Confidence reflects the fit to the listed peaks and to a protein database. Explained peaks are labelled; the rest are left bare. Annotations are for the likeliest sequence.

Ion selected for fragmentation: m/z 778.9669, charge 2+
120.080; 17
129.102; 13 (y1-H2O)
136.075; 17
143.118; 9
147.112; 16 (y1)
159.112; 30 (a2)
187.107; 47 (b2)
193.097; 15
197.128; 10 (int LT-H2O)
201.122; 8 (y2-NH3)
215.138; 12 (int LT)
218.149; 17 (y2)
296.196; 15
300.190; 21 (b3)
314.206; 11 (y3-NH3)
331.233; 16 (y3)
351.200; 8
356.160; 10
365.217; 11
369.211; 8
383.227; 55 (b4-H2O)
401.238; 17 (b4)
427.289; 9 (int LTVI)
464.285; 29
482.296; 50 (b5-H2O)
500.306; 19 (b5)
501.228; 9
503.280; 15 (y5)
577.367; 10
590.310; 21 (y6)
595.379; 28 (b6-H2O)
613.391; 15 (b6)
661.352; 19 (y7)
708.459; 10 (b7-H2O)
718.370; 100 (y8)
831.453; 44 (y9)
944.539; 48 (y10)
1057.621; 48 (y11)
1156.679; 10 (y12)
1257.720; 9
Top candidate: SVLTVIILGASGDLAK
Reliability: 0.99
Other contenders: none
Modifications: none | Chemical formula: C70H125N17O22 | Precursor mass error: +0.5 ppm | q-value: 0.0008 | Source protein: Glucose-6-phosphate 1-dehydrogenase (g6pd-1, Q557D2) | Protein positions: 9-24 | Measured neutral mass: 1555.919 Da

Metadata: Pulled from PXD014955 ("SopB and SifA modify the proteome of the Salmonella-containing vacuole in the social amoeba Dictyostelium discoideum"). The study covers Dictyostelium discoideum and Salmonella enterica subsp. enterica serovar Typhimurium str. 14028S. Sample conditions: fraction: gel slice 5. Enzyme: trypsin. Fragmentation by HCD; spectra measured on Q Exactive.